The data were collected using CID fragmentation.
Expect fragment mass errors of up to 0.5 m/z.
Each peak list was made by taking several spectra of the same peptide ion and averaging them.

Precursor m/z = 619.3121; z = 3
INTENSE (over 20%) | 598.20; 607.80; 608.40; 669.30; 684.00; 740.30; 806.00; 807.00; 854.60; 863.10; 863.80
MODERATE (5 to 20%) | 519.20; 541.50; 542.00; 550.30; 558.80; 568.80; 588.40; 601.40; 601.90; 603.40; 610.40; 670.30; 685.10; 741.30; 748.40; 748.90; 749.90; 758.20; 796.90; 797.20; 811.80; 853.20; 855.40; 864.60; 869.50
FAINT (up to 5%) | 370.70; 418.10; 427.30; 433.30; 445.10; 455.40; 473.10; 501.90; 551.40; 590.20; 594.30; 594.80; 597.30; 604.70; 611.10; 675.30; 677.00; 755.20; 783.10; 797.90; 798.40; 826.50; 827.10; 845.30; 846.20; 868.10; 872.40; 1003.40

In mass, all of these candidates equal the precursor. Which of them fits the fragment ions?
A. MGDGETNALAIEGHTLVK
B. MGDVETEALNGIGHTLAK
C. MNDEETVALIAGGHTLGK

MNDEETVALIAGGHTLGK (C).

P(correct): 0.99
What each peak is:
427.30  y9^2+
473.10  b4-NH3
519.20  y11^2+
568.80  y12^2+
669.30  y7
670.30  y7 isotope
684.00  y14^2+
740.30  y8
741.30  y8 isotope
748.90  y15^2+
806.00  y16^2+
863.10  y17^2+
1003.40  b9